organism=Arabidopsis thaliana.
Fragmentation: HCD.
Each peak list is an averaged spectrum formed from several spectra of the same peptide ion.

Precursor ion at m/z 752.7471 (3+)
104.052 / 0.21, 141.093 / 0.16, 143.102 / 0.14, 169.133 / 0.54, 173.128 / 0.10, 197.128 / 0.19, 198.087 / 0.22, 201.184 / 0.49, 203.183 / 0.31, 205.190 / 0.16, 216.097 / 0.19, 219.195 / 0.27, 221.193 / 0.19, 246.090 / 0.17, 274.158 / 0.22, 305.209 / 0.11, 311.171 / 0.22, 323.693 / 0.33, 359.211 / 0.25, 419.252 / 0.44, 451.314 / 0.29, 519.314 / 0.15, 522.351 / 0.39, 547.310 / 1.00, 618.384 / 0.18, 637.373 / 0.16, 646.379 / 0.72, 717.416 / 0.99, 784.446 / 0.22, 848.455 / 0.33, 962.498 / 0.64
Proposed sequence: (itraq8)-NQVAMNPVNTVFDAK(itraq8), 99%
Mods: an iTRAQ 8-plex tag on the N-terminus and an iTRAQ 8-plex tag on K15; Formula: C85[13C]14H162N26[15N]2O29S; Intensity explained: 74%; Bonds covered: 10 of 14
What each peak is: imm. M = 104.052, int(PV-CO) = 169.133, int(PV) = 197.128, int(NT-H2O) = 198.087, int(NT) = 216.097, int(MN) = 246.090, intact tag = 305.209, int(NPV) = 311.171, b1+ = 419.252, y1+ = 451.314, a2+ = 519.314, y2+ = 522.351, b2+ = 547.310, a3+ = 618.384, y3+ = 637.373, b3+ = 646.379, b4+ = 717.416, y4+ = 784.446, b5+ = 848.455, b6+ = 962.498